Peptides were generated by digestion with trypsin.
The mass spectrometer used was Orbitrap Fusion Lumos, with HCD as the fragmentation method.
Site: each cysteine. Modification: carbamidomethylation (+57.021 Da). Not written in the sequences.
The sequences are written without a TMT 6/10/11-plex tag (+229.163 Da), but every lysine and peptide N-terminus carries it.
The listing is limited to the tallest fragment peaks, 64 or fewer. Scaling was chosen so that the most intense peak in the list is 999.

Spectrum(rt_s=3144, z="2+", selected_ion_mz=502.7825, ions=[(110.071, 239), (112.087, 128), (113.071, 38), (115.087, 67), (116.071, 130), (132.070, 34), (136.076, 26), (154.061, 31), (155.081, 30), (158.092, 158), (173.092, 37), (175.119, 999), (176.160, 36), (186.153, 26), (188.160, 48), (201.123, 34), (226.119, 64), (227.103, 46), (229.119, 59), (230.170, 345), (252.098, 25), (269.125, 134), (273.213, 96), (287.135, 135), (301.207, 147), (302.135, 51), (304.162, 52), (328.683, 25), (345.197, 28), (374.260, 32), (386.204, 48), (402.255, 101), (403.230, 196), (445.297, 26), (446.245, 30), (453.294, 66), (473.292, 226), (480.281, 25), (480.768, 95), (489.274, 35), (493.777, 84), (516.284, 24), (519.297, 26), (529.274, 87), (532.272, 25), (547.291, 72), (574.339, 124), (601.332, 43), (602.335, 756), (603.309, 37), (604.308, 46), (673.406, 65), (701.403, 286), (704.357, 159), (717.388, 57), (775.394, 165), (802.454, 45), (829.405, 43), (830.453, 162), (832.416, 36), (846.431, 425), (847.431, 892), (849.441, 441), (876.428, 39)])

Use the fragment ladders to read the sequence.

Neutral precursor mass: 1003.550 Da, from m/z 502.7825 at charge 2+.

With water plus a proton (19.018) as the starting point, the y ladder from the C-terminus reads:
y1 175.119: +156.101 = R
y2 304.162: +129.043 = E
y3 403.230: +99.068 = V
y4 532.272: +129.042 = E
y5 603.309: +71.037 = A
y6 704.357: +101.048 = T
Subtracting the last y ion from MH+: 300.20 = A with the terminal +229.16

b ions read from the N-terminal end; the starting point is a proton (1.007):
b1 301.207: +300.200 = A with the terminal +229.16
b2 402.255: +101.048 = T
b3 473.292: +71.037 = A
b4 602.335: +129.043 = E
b5 701.403: +99.068 = V
b6 830.453: +129.050 = E
Mass difference, last b ion to MH+ minus H2O: 156.09 = R

Spectrum assigned to ATAEVER (calc. 1003.550 Da).

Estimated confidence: 99%
Marked peaks: y1 at 175.119; y2 at 304.162; y3 at 403.230; y4 at 532.272; y5 at 603.309; y6 at 704.357; b1 at 301.207; b2 at 402.255; b3 at 473.292; b4 at 602.335; b5 at 701.403; b6 at 830.453; y1-NH3 at 158.092; y2-NH3 at 287.135; y3-NH3 at 386.204; a1 at 273.213; a2 at 374.260; a3 at 445.297; a4 at 574.339; a5 at 673.406; a6 at 802.454; precursor-H2O 2+ at 493.777; TA-H2O internal at 155.081; TA internal at 173.092; EV-CO internal at 201.123; EV internal at 229.119; TAE internal at 302.135; immonium R-NH3 at 112.087; tag ion at 230.170